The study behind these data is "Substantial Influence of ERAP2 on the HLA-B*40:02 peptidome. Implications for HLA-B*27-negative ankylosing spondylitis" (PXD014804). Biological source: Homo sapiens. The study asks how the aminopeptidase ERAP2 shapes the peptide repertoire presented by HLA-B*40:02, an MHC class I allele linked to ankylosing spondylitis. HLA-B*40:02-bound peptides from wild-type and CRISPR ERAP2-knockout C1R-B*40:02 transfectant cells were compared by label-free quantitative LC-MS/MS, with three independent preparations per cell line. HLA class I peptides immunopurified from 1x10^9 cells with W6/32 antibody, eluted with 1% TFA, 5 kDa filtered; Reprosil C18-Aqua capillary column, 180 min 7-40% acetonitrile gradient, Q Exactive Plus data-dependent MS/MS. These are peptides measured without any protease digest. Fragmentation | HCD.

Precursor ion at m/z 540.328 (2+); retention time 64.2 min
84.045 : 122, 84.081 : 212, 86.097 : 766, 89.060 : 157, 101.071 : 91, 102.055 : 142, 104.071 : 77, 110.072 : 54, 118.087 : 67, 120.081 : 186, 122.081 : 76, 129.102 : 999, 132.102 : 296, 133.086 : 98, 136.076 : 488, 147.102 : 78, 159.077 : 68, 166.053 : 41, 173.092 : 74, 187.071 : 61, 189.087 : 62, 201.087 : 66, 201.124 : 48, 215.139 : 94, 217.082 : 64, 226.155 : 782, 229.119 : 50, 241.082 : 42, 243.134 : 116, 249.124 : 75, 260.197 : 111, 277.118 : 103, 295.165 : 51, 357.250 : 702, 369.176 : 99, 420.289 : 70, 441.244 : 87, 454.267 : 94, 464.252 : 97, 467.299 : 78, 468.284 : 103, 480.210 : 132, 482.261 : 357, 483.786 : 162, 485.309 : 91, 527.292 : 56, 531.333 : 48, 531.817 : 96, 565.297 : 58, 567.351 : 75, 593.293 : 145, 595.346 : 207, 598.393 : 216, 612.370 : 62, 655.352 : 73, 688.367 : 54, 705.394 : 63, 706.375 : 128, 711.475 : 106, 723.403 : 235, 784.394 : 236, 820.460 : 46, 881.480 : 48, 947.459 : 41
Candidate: (pyro)-QEKILQPKL (99%)
Cleavages seen: 7 of 8 | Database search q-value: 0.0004 | Protein's organism: Homo sapiens | Precursor neutral mass: 1078.641 Da
Peak annotations:
* 132.102 = y1
* 260.197 = y2
* 357.250 = y3
* 485.309 = y4
* 598.393 = y5
* 711.475 = y6
* 420.289 = y7^2
* 241.082 = b2
* 369.176 = b3
* 482.261 = b4
* 595.346 = b5
* 723.403 = b6
* 820.460 = b7
* 467.299 = y4-H2O
* 468.284 = y4-NH3
* 464.252 = b4-H2O
* 705.394 = b6-H2O
* 706.375 = b6-NH3
* 84.045 = a1
* 454.267 = a4
* 567.351 = a5
* 531.817 = p-NH3^2
* 84.081 = imm(K-NH3)
* 86.097 = imm(L/I)
* 101.071 = imm(Q)
* 102.055 = imm(E)